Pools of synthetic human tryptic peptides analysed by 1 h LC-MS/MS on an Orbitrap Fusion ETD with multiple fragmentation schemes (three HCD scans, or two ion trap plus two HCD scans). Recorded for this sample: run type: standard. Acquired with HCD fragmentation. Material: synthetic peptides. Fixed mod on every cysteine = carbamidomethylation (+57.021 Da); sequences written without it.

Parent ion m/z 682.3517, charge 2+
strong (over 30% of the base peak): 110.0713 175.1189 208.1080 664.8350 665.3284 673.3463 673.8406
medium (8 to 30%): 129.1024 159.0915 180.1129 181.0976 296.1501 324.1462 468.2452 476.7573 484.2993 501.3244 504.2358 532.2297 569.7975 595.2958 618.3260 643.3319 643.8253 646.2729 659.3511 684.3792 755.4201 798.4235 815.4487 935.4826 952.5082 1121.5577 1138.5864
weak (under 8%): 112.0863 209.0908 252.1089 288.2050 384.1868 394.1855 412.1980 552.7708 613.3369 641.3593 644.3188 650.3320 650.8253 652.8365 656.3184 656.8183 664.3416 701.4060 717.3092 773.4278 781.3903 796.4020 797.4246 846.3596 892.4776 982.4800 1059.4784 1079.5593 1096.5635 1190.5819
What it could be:
* QPWHNAEGRLR	very high
Modified residues: none; Elemental formula: C59H90N22O16; Calculated mass: 1362.6905 Da; Intensity explained: 67%; Bonds covered: 8 of 10; Observed mass: 1362.689 Da
Fragment annotation:
m/z 110.0713: imm H
m/z 112.0863: imm R-NH3
m/z 159.0915: imm W
m/z 175.1189: y1+
m/z 208.1080: b2-H2O+
m/z 209.0908: b2-NH3+
m/z 252.1089: HN internal
m/z 288.2050: y2+
m/z 296.1501: WH-CO internal
m/z 324.1462: WH internal
m/z 394.1855: b3-H2O+
m/z 412.1980: b3+
m/z 468.2452: y8-NH3++
m/z 476.7573: y8++
m/z 484.2993: y4-NH3+
m/z 501.3244: y4+
m/z 532.2297: b4-NH3+
m/z 569.7975: y9++
m/z 595.2958: b10++
m/z 613.3369: y5-NH3+
m/z 618.3260: y10++
m/z 646.2729: b5-NH3+
m/z 673.3463: prec-H2O++
m/z 673.8406: prec-NH3++
m/z 684.3792: y6-NH3+
m/z 701.4060: y6+
m/z 717.3092: b6-NH3+
m/z 798.4235: y7-NH3+
m/z 815.4487: y7+
m/z 846.3596: b7-NH3+
m/z 935.4826: y8-NH3+
m/z 952.5082: y8+
m/z 1059.4784: b9-NH3+
m/z 1121.5577: y9-NH3+
m/z 1138.5864: y9+